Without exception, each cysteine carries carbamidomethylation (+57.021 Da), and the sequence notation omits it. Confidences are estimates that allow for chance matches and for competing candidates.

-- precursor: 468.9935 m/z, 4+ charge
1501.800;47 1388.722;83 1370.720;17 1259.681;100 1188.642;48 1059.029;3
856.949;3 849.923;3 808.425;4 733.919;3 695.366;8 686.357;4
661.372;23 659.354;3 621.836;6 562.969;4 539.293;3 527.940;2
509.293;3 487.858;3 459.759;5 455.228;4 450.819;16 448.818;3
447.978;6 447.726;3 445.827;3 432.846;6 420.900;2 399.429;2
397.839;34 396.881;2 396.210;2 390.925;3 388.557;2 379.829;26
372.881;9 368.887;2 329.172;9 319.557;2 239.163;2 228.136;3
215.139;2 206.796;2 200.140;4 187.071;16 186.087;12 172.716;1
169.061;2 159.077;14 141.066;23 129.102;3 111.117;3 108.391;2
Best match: ADANLEAGNVKETRASRA
ID confidence: 0.99
Molecular formula: C75H129N27O29; Intensity explained: 67%; Taxon: Homo sapiens; Precursor neutral mass: 1871.945 Da; Residues whose order the peaks leave open: A1-D2, G8-N9, K11-E12, T13-A18
Assignments: {"661.372": "y6", "459.759": "y8^2 +KE", "509.293": "y9^2 +V", "1188.642": "y11 +GN", "396.881": "y11^3", "1259.681": "y12 +A", "1388.722": "y13 +E", "1501.800": "y14 +L", "808.425": "y15^2 +N", "539.293": "y15^3", "562.969": "y16^3 +A", "187.071": "b2 +AD", "621.836": "y12-17^2", "1370.720": "y13-18", "686.357": "y13-17^2", "169.061": "b2-18", "159.077": "a2", "186.087": "int(AN)", "200.140": "int(NL-28)", "228.136": "int(NL)"}

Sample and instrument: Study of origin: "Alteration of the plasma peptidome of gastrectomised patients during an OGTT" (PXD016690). Source species: Homo sapiens. Sample conditions: material: blood plasma; extract: acetonitrile precipitation and HLB solid-phase extraction (peptides). The analysis was done without digesting the sample with a protease. Acquired on Q Exactive.